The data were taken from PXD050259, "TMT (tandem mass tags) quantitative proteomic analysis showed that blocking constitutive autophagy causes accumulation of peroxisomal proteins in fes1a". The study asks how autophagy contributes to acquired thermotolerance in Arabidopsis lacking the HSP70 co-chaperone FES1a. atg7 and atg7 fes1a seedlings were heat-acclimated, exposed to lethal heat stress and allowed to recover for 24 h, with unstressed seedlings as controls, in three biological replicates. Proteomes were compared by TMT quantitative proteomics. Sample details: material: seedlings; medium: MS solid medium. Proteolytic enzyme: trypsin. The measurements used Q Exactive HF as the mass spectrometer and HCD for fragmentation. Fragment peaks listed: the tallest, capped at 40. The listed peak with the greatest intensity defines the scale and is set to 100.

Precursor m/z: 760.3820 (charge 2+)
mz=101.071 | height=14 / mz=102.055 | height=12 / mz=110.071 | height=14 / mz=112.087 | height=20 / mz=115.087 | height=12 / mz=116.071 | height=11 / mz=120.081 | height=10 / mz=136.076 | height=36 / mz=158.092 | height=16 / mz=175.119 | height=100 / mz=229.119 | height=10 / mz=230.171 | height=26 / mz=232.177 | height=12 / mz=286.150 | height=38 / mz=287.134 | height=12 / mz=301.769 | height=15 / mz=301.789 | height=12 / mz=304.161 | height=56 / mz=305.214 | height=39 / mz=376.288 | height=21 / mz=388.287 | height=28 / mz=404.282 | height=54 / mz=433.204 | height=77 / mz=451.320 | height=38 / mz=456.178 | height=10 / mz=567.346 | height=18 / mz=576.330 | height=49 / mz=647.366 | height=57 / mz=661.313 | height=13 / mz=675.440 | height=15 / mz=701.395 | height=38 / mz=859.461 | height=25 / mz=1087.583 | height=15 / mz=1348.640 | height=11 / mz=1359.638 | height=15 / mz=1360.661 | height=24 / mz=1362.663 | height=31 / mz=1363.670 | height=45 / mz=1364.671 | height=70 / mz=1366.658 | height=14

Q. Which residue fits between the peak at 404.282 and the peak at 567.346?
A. Gap 163.064: tyrosine (Y), residue mass 163.063.

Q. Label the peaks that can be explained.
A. 175.119: y(1)+ +R | 304.161: y(2)+ +E | 433.204: y(3)+ +E | 661.313: y(5)+ +LD | 404.282: b(1)+ +[+304.2071]-V | 567.346: b(2)+ +Y | 158.092: y(1)-NH3+ | 286.150: y(2)-H2O+ | 287.134: y(2)-NH3+ | 376.288: a(1)+ | 229.119: int LD | 456.178: int YYE | 102.055: Imm-E | 112.087: Imm-R-NH3 | 136.076: Imm-Y | 305.214: whole tag

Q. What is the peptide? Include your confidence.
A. [+304.2071]-VYYELDEER
Match confidence: secure, 99%

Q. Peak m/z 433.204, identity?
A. For m/z 433.204, the assignment is y(3)+: the last 3 residues (EER), charge 1+.

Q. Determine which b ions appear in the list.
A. b1 and b2.

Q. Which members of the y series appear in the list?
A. y1, y2, y3 and y5.

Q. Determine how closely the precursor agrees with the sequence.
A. Since the calculated m/z is 760.3836, the error works out to -2.1 ppm.